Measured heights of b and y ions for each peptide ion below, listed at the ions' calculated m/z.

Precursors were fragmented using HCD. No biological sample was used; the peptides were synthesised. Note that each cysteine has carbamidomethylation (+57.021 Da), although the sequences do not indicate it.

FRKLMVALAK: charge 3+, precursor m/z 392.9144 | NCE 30
147.113	82	y1+
216.640	3	b3++
218.150	89	y2+
251.173	5	y5++
273.182	19	b4++
304.177	9	b2+
316.694	3	y6++
331.234	44	y3+
338.702	12	b5++
388.236	12	b6++
402.271	100	y4+
423.755	21	b7++
432.272	36	b3+
480.297	7	b8++
501.340	59	y5+
515.334	3	y9++
515.815	5	b9++
545.356	27	b4+
632.380	19	y6+
676.396	38	b5+
775.465	9	b6+
846.502	25	b7+
959.586	4	b8+

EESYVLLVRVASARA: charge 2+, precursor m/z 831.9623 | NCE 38
259.092	59	b2+
317.193	15	y3+
346.124	83	b3+
404.225	19	y4+
475.262	32	y5+
509.188	31	b4+
574.331	46	y6+
608.256	37	b5+
702.920	100	y13++
767.441	71	y14++
787.438	100	b14++
942.584	19	y9+

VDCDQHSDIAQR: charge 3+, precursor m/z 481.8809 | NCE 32
175.119	19	y1+
215.103	14	b2+
303.178	7	y2+
374.215	17	y3+
413.712	15	y7++
477.741	6	y8++
487.299	27	y4+
535.255	19	y9++
602.326	17	y5+
615.270	66	y10++
672.784	100	y11++
689.358	55	y6+
826.417	33	y7+
954.475	4	y8+
1069.502	6	y9+

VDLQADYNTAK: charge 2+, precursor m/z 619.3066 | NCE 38
147.113	26	y1+
215.103	77	b2+
218.150	23	y2+
319.198	45	y3+
328.187	15	b3+
433.241	41	y4+
596.304	57	y5+
711.331	39	y6+
782.368	100	y7+
910.427	25	y8+
1023.511	8	y9+
1138.537	15	y10+

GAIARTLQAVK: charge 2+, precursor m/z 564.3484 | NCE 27
129.066	1	b2+
147.113	57	y1+
242.150	7	b3+
246.181	27	y2+
313.187	2	b4+
317.218	21	y3+
406.243	22	b8++
441.761	49	b9++
445.277	7	y4+
469.288	3	b5+
491.296	6	b10++
500.319	4	y9++
570.336	3	b6+
659.409	3	y6+
683.420	14	b7+
811.478	28	b8+
882.516	100	b9+
886.547	6	y8+
981.584	83	b10+

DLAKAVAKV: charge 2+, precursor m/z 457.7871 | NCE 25
118.086	28	y1+
229.118	100	b2+
246.181	43	y2+
300.155	26	b3+
308.213	9	y6++
317.218	24	y3+
343.732	63	y7++
399.248	64	b8++
400.274	68	y8++
416.287	14	y4+
428.250	8	b4+
487.324	50	y5+
499.287	22	b5+
598.356	40	b6+
615.419	34	y6+
669.393	89	b7+
686.456	63	y7+
797.488	17	b8+

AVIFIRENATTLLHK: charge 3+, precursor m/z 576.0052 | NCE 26
147.113	3	y1+
171.113	20	b2+
284.197	7	b3+
356.721	1	y6++
510.340	1	y4+
591.833	5	y10++
611.388	3	y5+
648.375	16	y11++
712.435	3	y6+
721.909	62	y12++
721.922	62	b13++
778.451	100	y13++
783.472	1	y7+
827.986	1	y14++

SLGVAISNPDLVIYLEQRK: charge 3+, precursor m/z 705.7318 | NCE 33
147.113	20	y1+
201.123	70	b2+
216.140	3	y3++
258.145	100	b3+
303.214	5	y2+
357.213	14	b4+
428.250	12	b5+
431.272	12	y3+
475.277	4	y7++
560.315	17	y4+
673.399	22	y5+
687.393	72	y11++
744.414	24	y12++
787.930	38	y13++
836.462	50	y6+
844.473	20	y14++
879.991	31	y15++
949.547	50	y7+
958.036	12	y17++
1048.615	30	y8+
1161.699	15	y9+
1373.779	43	y11+
1574.854	10	y13+

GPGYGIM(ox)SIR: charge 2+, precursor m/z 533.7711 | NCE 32
155.081	64	b2+
175.119	33	y1+
212.103	60	b3+
288.203	4	y2+
375.166	13	b4+
375.235	12	y3+
428.223	6	y7++
505.260	48	y9++
522.270	26	y4+
635.354	7	y5+
692.376	100	y6+
855.439	47	y7+
912.461	83	y8+

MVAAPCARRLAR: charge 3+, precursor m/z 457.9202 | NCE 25
175.119	3	y1+
231.116	11	b2+
302.153	2	b3+
500.285	11	y8++
535.804	10	y9++
571.322	100	y10++
620.856	25	y11++

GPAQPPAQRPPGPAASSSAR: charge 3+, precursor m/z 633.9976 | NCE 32
155.081	12	b2+
175.119	2	y1+
226.119	13	b3+
246.156	1	y2+
354.177	10	b4+
373.693	1	y8++
420.220	1	y4+
451.230	1	b5+
499.257	2	y11++
507.252	1	y5+
577.307	2	y12++
577.807	1	b12++
578.289	1	y6+
641.337	1	y13++
649.326	1	y7+
676.855	4	y14++
725.381	24	y15++
746.379	1	y8+
747.378	1	b8+
773.908	100	y16++
803.401	1	y9+
837.937	2	y17++
873.456	5	y18++
900.453	1	y10+
997.506	7	y11+